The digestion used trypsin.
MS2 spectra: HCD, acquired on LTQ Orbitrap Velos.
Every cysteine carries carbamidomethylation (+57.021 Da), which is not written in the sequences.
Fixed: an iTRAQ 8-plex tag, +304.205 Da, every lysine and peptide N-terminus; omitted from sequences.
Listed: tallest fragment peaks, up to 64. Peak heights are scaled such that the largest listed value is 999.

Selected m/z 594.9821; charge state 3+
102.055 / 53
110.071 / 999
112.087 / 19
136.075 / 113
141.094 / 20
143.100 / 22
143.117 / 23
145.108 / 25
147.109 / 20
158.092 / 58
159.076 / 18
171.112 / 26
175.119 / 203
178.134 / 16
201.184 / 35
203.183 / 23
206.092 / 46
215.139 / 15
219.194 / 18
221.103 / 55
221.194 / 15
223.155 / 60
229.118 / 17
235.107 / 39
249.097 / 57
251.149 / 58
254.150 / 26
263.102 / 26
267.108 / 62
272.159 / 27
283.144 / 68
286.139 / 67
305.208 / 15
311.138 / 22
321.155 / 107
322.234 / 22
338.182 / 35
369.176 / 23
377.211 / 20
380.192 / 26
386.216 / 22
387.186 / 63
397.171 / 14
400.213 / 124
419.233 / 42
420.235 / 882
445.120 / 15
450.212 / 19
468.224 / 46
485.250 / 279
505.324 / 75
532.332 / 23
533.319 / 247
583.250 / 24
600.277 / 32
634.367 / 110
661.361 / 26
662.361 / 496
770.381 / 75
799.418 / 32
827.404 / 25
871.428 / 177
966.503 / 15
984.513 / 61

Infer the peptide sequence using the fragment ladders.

Precursor (3+) at m/z 594.9821: neutral mass 1781.924 Da.

y ions in order from the C-terminus, measured from water plus a proton (19.018):
y1 175.119: +156.101 = R
y2 338.182: +163.063 = Y
y3 485.250: +147.068 = F
y4 600.277: +115.027 = D
y6 770.381: +170.104 = possibly A + V, or G + L/I (order not shown)
y7 871.428: +101.047 = T
y8 984.513: +113.085 = L/I
Beyond the last y ion, up to the whole peptide (MH+): 798.42 = a stretch that the mass alone does not identify

b series | from N-terminus | start H+ (1.007):
b1 420.235: +419.228 = D with the terminal +304.21
b2 533.319: +113.084 = L/I
b3 662.361: +129.042 = E
b4 799.418: +137.057 = H

From these steps alone: DLEHLT[gap 170.104]DFYR. L is written for L/I.

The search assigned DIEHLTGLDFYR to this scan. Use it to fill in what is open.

- GL: calculated 170.106, observed 170.104
Its calculated mass is 1781.926 Da, and the precursor gives 1781.924.

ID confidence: firm
Peak labels:
102.055	Imm-E
110.071	Imm-H
112.087	Imm-R-NH3
136.075	Imm-Y
143.117	int. GL-CO
158.092	y1-NH3
159.076	int. TG
171.112	int. GL
175.119	y1
215.139	int. LT
223.155	int. HL-CO
229.118	int. LD
235.107	int. DF-CO
249.097	int. EH-H2O
251.149	int. HL
254.150	int. LTG-H2O
263.102	int. DF
267.108	int. EH
272.159	int. LTG
283.144	int. FY-CO
286.139	int. GLD
305.208	whole tag
311.138	int. FY
321.155	y2-NH3
338.182	y2
380.192	int. IEH
387.186	int. TGLD
400.213	b4^2
420.235	b1
468.224	y3-NH3
485.250	y3
505.324	a2
533.319	b2
583.250	y4-NH3
600.277	y4
634.367	a3
662.361	b3
770.381	y6
799.418	b4
871.428	y7
966.503	y8-H2O
984.513	y8